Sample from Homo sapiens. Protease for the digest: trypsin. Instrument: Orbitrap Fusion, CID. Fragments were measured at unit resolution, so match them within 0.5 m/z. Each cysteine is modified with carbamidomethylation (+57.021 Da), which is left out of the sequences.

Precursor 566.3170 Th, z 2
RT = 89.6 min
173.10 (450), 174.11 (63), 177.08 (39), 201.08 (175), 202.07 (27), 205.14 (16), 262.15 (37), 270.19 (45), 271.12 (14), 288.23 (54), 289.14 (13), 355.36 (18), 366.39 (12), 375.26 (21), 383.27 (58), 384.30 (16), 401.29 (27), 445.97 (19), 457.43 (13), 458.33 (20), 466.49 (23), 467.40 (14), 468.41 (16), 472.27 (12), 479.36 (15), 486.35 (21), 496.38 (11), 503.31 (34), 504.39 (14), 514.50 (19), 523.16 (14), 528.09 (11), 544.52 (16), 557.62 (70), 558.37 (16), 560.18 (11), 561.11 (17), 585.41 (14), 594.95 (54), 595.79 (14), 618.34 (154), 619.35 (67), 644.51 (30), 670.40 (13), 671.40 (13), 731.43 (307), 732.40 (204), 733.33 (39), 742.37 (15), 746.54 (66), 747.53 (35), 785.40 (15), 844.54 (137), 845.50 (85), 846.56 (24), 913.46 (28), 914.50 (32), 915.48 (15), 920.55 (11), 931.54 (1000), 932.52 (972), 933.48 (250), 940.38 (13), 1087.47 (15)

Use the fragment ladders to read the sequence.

Neutral mass 1130.619 Da (precursor m/z 566.3170, 2+).

y ladder, starting at 19.018 for water plus a proton, read from the C-terminus:
y2 262.15: +243.13 = maybe D + K/Q, or E + N, or G + W, or R + S; order not shown
y3 375.26: +113.11 = L/I
y4 503.31: +128.05 = K/Q
y5 618.34: +115.03 = D
y6 731.43: +113.09 = L/I
y7 844.54: +113.11 = L/I
y8 931.54: +87.00 = S
From the last y ion up to MH+: 200.09 = maybe A + E, or L/I + S, or T + V; order not shown

Reading the b ions from the N-terminus, with a proton (1.007) as the start:
b2 201.08: +200.07 = maybe A + E, or L/I + S, or T + V; order not shown
b3 288.23: +87.15 = S
b4 401.29: +113.06 = L/I

Sequence with mass gaps: [200.07 Da]SLLD(K/Q)L[243.13 Da]. Each L may be isoleucine.

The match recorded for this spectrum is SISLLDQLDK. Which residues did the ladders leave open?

200.07: SI, 200.116 by calculation
243.13: DK, 243.122 by calculation
The peptide's calculated mass is 1130.618 Da.

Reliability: very high
Peak assignments: 931.54 = y8, 173.10 = a2, 731.43 = y6, 201.08 = b2, 618.34 = y5, 844.54 = y7, 845.50 = y7 isotope, 619.35 = y5 isotope, 383.27 = b4-H2O, 288.23 = b3, 270.19 = b3-H2O, 262.15 = y2, 503.31 = y4, 914.50 = y8-NH3, 913.46 = y8-H2O, 401.29 = b4, 466.49 = y8 2+, 375.26 = y3, 384.30 = b4-H2O isotope, 915.48 = y8-NH3 isotope, 504.39 = y4 isotope